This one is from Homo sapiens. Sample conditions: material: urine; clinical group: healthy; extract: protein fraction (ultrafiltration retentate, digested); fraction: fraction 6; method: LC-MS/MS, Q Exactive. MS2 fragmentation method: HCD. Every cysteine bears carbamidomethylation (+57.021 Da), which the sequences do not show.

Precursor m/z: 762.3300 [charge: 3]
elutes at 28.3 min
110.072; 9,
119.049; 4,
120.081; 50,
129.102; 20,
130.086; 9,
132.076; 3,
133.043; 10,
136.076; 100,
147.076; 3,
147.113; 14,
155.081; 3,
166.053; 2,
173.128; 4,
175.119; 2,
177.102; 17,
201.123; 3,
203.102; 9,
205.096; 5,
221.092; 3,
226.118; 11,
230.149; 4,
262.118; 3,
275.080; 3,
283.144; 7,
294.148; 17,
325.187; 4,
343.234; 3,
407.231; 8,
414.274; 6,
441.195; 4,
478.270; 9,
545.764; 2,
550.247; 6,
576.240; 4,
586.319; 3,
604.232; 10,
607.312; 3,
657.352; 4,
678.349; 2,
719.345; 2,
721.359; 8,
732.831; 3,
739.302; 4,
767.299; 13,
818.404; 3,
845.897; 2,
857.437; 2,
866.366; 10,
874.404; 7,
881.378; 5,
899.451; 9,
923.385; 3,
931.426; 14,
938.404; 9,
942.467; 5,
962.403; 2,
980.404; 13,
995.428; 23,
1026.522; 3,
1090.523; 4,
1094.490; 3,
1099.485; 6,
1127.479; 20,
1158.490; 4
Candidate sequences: {"SSEYHYVGGFYGGCNEALM[Oxidation]K": "99%"}
Modified residues: oxidation on M19
Molecular formula: C100H141N25O33S2
Calculated monoisotopic mass: 2283.9565 Da
Precursor mass error: +5.1 ppm
Explained intensity: 83%
Cleavages seen: 15 of 19
Protein match: Dipeptidyl peptidase 1 (CTSC, P53634)
Protein's organism: Homo sapiens
What each peak is: imm(H) = 110.072, imm(F) = 120.081, y1-H2O = 129.102, y1-NH3 = 130.086, imm(C(cam)) = 133.043, imm(Y) = 136.076, a2 = 147.076, y1 = 147.113, GF-CO internal = 177.102, GF internal = 205.096, YG internal = 221.092, y2-CH4SO = 230.149, GGF internal = 262.118, CN internal = 275.080, y2 = 294.148, y3-CH4SO = 343.234, y3 = 407.231, y4-CH4SO = 414.274, y7²⁺ = 441.195, y4 = 478.270, a5 = 576.240, b5 = 604.232, y5 = 607.312, y6-CH4SO = 657.352, y6 = 721.359, a6 = 739.302, b6 = 767.299, b7 = 866.366, y8-CH4SO = 874.404, y7 = 881.378, b8 = 923.385, y9-CH4SO = 931.426, y8 = 938.404, b9-H2O = 962.403, b9 = 980.404, y9 = 995.428, y10-CH4SO = 1094.490, a10 = 1099.485, b10 = 1127.479, y10 = 1158.490